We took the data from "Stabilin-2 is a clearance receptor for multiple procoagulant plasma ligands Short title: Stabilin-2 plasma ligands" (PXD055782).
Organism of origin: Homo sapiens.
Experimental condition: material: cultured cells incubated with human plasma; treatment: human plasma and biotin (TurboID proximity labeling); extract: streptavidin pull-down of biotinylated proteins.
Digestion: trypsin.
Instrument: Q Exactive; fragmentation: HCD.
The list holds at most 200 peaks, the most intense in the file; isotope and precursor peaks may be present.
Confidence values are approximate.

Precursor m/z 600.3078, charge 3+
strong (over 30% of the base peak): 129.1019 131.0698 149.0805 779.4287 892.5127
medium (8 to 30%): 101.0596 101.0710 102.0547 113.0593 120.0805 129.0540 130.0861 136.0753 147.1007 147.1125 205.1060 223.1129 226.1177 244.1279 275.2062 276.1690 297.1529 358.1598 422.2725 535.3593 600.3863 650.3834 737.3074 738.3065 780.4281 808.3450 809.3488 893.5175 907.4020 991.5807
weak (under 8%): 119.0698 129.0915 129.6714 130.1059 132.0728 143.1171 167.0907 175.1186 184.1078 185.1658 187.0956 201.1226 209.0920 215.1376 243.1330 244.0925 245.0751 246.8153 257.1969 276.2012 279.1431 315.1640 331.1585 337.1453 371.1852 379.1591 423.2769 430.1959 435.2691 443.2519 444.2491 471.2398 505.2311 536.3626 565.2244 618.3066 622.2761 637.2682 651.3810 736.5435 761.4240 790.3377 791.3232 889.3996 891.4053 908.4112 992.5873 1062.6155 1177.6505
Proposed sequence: DKSYQDAVLEDIFKK
Conf.: very likely
Theoretical neutral mass: 1797.9149 Da
Cleavages seen: 12 of 14
Protein: Peptidyl-prolyl cis-trans isomerase FKBP7 (FKBP7, Q9Y680)
Location: 186-200
Organism: Homo sapiens
Measured neutral mass: 1797.902 Da
Explained peaks: 101.0710 imm. Q, 102.0547 imm. E, 120.0805 imm. F, 129.1019 y1-H2O, 130.0861 y1-NH3, 130.1059 y1-H2O isotope, 136.0753 imm. Y, 147.1125 y1, 215.1376 LE-CO internal, 226.1177 b2-H2O, 243.1330 LE internal, 244.0925 QD internal, 244.1279 b2, 245.0751 ED internal, 257.1969 y2-H2O, 275.2062 y2, 276.1690 FK internal, 331.1585 b3, 358.1598 LED internal, 379.1591 SYQ internal, 422.2725 y3, 423.2769 y3 isotope, 471.2398 LEDI internal, 505.2311 EDIF internal, 535.3593 y4, 536.3626 y4 isotope, 622.2761 b5, 650.3834 y5, 651.3810 y5 isotope, 737.3074 b6, 738.3065 b6 isotope, 761.4240 y6-H2O, 779.4287 y6, 780.4281 y6 isotope, 790.3377 b7-H2O, 791.3232 b7-NH3, 808.3450 b7, 809.3488 b7 isotope, 889.3996 b8-H2O, 892.5127 y7, 893.5175 y7 isotope, 907.4020 b8, 908.4112 b8 isotope, 991.5807 y8, 992.5873 y8 isotope, 1062.6155 y9, 1177.6505 y10